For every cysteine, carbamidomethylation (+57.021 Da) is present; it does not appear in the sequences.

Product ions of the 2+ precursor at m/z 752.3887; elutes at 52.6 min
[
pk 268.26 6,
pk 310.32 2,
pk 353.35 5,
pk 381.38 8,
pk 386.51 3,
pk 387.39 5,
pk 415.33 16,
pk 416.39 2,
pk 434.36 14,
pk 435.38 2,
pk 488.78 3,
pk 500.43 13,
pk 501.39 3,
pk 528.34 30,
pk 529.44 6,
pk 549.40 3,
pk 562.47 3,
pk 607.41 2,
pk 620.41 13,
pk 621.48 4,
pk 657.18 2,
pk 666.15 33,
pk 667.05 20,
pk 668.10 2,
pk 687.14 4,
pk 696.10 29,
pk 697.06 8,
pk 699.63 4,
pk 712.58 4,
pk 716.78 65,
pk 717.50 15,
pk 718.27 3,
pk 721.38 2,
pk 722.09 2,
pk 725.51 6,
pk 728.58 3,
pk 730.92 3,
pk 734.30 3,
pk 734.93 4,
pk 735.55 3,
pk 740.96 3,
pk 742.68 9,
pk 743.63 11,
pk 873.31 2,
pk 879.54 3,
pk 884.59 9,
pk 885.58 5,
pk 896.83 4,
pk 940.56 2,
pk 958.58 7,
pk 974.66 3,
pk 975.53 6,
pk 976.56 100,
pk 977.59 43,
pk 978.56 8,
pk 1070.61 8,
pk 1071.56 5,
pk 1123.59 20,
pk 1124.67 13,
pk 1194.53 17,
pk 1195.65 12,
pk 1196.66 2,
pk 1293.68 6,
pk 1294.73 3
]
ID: IPVAFPSGDAN(+0.98)SLSK
Chance of being right: 0.99
Modified residues: deamidation on N11; Chemical formula: C67H106N16O23; Mass error: +0.8 ppm; Share of listed intensity explained: 63%; Observed mass: 1502.763 Da
Annotation: 310.32: b3, 353.35: a4, 381.38: b4, 434.36: y4, 435.38: y4 13C, 488.78: y10^2, 500.43: a5, 528.34: b5, 529.44: b5 13C, 549.40: y5, 562.47: y11^2, 607.41: b6-H2O, 620.41: y6, 621.48: y6 13C, 696.10: y14^2, 712.58: b7, 717.50: y7-H2O, 743.63: parent-H2O^2, 879.54: y9, 884.59: b9, 885.58: b9 13C, 958.58: y10-H2O, 976.56: y10, 977.59: y10 13C, 1070.61: b11, 1071.56: b11 13C, 1123.59: y11, 1124.67: y11 13C, 1194.53: y12, 1195.65: y12 13C, 1293.68: y13, 1294.73: y13 13C

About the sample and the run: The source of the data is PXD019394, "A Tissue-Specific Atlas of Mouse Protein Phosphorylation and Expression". Sampled organism(s): Mus musculus. Sample conditions: run type: fraction series; material: brain; extract: whole proteome, in-gel tryptic digest; fraction: 1. Protein digestion was performed with trypsin. The mass spectrometer used was LTQ Orbitrap, with CID as the fragmentation method. Fragment m/z values are accurate only to about 0.5.